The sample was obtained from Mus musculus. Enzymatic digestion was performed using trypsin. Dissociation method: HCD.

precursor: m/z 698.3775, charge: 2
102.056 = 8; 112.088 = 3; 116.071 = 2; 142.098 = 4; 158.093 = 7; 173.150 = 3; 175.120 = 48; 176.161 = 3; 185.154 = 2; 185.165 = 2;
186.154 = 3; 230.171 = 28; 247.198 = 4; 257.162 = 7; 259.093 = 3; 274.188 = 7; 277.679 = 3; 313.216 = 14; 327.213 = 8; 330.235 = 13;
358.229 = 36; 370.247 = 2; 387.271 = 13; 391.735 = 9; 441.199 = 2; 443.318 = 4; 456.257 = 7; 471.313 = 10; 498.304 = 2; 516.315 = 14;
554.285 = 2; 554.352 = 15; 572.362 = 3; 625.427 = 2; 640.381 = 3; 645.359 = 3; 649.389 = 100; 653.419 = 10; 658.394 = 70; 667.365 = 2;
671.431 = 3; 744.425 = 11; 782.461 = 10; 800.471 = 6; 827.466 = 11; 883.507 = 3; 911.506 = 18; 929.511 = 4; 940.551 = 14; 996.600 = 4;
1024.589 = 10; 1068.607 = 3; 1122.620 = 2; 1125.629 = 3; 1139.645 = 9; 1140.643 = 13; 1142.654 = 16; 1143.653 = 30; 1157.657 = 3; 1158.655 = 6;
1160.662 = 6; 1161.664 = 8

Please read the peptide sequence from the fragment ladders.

A precursor at m/z 698.3775 with charge 2+ means a neutral mass of 1394.740 Da.

Take water plus a proton (19.018) as the start and read the y series from the C-terminus:
y1 175.120: +156.102 = R
y2 274.188: +99.068 = V
y3 387.271: +113.083 = L/I
y4 516.315: +129.044 = E
y5 645.359: +129.044 = E
y6 744.425: +99.066 = V
MH+ - last y ion: 651.32 = a gap of unknown composition

b-ion ladder, read starting at the N-terminus, from a single proton (1.007):
b1 358.229: +357.222 = Q with the terminal +229.16
b2 471.313: +113.084 = L/I

The complement of y 744.425 lies 181.02 from b 471.313: T(+79.97)

The sequence assigned to this spectrum is [+229.1629]-QIT[+79.9663]VEELVR, and its computed mass is 1394.737 Da. Note that the steps do not separate L from I.

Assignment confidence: 99%
Ions assigned: [(102.056, "imm(E)"), (112.088, "imm(R-NH3)"), (158.093, "y1-NH3"), (175.120, "y1"), (230.171, "whole tag"), (257.162, "y2-NH3"), (259.093, "EE internal"), (274.188, "y2"), (330.235, "a1"), (358.229, "b1"), (370.247, "y3-NH3"), (387.271, "y3"), (443.318, "a2"), (471.313, "b2"), (498.304, "y4-H2O"), (516.315, "y4"), (554.352, "b3-H3PO4"), (645.359, "y5"), (649.389, "parent-H3PO4²⁺"), (653.419, "b4-H3PO4"), (744.425, "y6"), (782.461, "b5-H3PO4"), (827.466, "y7-H3PO4"), (911.506, "b6-H3PO4"), (940.551, "y8-H3PO4"), (1024.589, "b7-H3PO4")]